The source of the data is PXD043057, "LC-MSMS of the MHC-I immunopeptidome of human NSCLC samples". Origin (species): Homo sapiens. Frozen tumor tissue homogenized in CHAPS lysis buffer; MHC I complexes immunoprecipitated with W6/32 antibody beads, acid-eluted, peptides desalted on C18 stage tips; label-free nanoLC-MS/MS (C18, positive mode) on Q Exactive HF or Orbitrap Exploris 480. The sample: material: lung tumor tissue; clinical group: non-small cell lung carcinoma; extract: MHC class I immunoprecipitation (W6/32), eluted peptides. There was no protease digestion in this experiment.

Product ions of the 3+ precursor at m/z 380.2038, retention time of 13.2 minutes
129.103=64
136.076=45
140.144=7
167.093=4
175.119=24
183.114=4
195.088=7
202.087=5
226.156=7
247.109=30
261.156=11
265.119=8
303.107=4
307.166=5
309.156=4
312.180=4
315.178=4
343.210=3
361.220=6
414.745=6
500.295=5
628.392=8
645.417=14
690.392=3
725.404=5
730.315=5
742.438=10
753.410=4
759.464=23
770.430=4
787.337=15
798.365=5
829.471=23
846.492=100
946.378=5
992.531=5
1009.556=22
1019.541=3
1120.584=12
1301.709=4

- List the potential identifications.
  EYSNKRVSR (0.99)

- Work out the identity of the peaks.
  [(175.119, "y1 +R"), (361.220, "y3 +VS"), (645.417, "y5 +KR"), (759.464, "y6 +N"), (846.492, "y7 +S"), (1009.556, "y8 +Y"), (343.210, "y3-H2O"), (500.295, "y4-NH3"), (628.392, "y5-NH3"), (742.438, "y6-NH3"), (829.471, "y7-NH3"), (414.745, "y7-H2O(2+)"), (992.531, "y8-NH3"), (265.119, "a2"), (136.076, "imm(Y)")]